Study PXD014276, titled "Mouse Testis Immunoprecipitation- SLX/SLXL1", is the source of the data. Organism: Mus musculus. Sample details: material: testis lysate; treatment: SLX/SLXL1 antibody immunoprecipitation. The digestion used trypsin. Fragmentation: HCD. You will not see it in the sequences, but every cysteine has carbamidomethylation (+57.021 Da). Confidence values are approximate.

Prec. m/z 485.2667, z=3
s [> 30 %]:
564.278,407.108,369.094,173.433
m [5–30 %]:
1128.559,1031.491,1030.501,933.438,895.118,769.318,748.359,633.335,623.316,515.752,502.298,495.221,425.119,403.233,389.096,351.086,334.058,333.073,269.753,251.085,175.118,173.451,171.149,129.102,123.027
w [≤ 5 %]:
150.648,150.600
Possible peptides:
* VVKPPGQDMVVER - 99%
PTMs: none
Theoretical neutral mass: 1452.7759 Da
Precursor mass error: +1.6 ppm
Intensity explained: 33%
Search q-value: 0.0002
Protein's organism: Mus musculus
Precursor neutral mass: 1452.778 Da
Residues whose order the peaks leave open: V1-K3, G6-Q7, V11-E12
Peak assignments: y10²⁺ 564.278; y9 1030.501; a2 171.149; y4 502.298; int PPGQD 495.221; y1 175.118; y9²⁺ 515.752; y8 933.438; y5 633.335; y3 403.233; y6 748.359